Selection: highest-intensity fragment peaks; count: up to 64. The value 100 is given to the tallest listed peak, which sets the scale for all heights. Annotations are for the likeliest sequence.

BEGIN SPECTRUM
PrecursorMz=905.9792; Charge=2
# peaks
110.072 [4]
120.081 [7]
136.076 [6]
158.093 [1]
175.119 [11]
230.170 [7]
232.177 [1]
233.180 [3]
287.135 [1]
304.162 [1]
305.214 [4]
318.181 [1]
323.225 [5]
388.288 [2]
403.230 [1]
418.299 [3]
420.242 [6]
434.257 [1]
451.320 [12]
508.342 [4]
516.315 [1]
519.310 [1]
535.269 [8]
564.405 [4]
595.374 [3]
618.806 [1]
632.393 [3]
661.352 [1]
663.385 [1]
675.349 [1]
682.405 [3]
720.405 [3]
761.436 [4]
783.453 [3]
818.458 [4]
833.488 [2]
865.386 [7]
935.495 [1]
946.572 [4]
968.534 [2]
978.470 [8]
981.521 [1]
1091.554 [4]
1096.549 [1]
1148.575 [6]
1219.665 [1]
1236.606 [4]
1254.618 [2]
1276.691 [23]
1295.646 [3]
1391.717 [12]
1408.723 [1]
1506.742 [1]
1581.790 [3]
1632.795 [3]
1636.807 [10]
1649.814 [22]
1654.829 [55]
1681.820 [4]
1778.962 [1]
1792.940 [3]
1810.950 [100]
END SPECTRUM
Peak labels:
y1: 175.119
y2: 304.162
y3: 403.230
y4: 516.315
y5: 663.385
y6: 720.405
y7: 833.488
y8: 946.572
y11: 1219.665
y12: 1276.691
y13: 1391.717
b1: 420.242
b2: 535.269
b6: 865.386
b7: 978.470
b8: 1091.554
b9: 1148.575
b10: 1295.646
b11: 1408.723
y1-NH3: 158.093
y2-NH3: 287.135
prec: 1810.950
internal-IGF: 318.181
imm. F: 120.081
cleaved tag: 305.214
Proposed sequence: (tmtpro)-DDGGSEIIGFIVER, probability 99%
Mods: a TMTpro tag on the N-terminus; Chemical formula: C73[13C]7H128N18[15N]2O27; Bonds covered: 11 of 13; From protein: Titin (TTN, A0A9F5I8Y1); Location: 14518-14531; Residues the ladder does not order: G4-E6

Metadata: The biological source of the sample is Python bivittatus. Sample conditions: material: heart ventricle tissue; mixed: pooled feeding timepoints (TMT multiplex). Protease used: trypsin. Analysis was carried out on Q Exactive HF-X. The software merged each recognised isotope cluster into one peak at charge 1.